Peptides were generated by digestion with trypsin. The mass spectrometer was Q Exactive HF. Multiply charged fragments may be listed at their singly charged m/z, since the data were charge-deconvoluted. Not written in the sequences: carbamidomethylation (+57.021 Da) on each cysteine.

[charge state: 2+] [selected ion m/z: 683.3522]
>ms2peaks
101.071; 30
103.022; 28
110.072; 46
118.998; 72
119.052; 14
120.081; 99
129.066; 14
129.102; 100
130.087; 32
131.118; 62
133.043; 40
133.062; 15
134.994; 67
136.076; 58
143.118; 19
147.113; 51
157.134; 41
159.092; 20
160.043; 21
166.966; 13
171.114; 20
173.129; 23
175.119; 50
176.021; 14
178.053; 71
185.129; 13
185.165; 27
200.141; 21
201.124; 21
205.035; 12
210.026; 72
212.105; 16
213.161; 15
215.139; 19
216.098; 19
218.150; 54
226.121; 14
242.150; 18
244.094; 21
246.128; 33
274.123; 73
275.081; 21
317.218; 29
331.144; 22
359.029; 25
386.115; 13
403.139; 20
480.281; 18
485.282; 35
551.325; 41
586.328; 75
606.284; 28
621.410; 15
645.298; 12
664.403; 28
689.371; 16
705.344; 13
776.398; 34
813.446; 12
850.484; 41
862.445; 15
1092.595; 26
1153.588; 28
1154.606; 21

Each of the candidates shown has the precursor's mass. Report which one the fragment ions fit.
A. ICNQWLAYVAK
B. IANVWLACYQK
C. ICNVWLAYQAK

Chosen: A (ICNQWLAYVAK). Compare the matched b and y ions: 9 for A, 2 for B and 4 for C.

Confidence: 99%
Fragment matches: 101.071 immonium Q, 129.102 y1-H2O, 130.087 y1-NH3, 133.043 immonium C(cam), 136.076 immonium Y, 147.113 y1, 159.092 immonium W, 200.141 y2-H2O, 201.124 y2-NH3, 218.150 y2, 246.128 a2, 274.123 b2, 317.218 y3, 403.139 internal CNQ, 480.281 y4, 551.325 y5, 664.403 y6, 850.484 y7, 1092.595 y9